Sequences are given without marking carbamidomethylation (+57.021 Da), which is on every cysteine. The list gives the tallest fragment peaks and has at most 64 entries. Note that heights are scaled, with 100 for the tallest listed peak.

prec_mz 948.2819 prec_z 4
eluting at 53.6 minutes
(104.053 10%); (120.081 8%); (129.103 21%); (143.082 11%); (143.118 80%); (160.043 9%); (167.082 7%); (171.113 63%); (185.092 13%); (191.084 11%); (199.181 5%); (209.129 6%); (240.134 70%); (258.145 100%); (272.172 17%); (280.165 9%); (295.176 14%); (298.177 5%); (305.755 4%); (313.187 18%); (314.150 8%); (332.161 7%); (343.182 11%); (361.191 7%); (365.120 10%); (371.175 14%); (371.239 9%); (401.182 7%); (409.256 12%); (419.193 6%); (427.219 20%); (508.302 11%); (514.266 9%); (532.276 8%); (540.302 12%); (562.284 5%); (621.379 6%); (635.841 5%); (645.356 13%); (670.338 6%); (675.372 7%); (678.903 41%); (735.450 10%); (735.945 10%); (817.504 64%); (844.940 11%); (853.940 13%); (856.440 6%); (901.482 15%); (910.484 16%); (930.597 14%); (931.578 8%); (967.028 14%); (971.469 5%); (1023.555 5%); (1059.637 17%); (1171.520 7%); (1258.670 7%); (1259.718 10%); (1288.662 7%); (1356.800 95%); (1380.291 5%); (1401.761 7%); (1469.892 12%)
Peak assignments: 272.172 y2 | 371.239 y3 | 508.302 y4 | 621.379 y5 | 817.504 y7 | 409.256 y7++ | 930.597 y8 | 1059.637 y9 | 1356.800 y12 | 678.903 y12++ | 1469.892 y13 | 735.450 y13++ | 171.113 b2 | 258.145 b3 | 240.134 b3-H2O | 371.175 b4-H2O | 143.118 a2 | 167.082 internal-PS-H2O | 185.092 internal-PS | 280.165 internal-LPS-H2O | 298.177 internal-LPS | 314.150 internal-PSF-H2O | 332.161 internal-PSF | 419.193 internal-PSFS | 427.219 internal-PSLE | 532.276 internal-PSFSI | 540.302 internal-PSLEL | 562.284 internal-PSYTL | 675.372 internal-PSYTLI | 104.053 imm(M) | 120.081 imm(F) | 735.945 y13++ isotope
Possible identities:
* AVSMPSFSILGSDVRVPSYTLILPSLELPVLHVPR, 90%
Formula: C175H285N43O48S | Monoisotopic mass: 3789.0903 Da | Matched intensity: 72% | Protein match: Apolipoprotein B-100 (APOB, P04114) | Protein positions: 3277-3311 | Species: Homo sapiens | Observed mass: 3789.098 Da

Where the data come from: Taxon: Homo sapiens. Recorded for this sample: material: HDL from plasma; clinical group: hemodialysis, non-diabetic. Digestion of the proteins employed trypsin. Analysis was carried out on Q Exactive.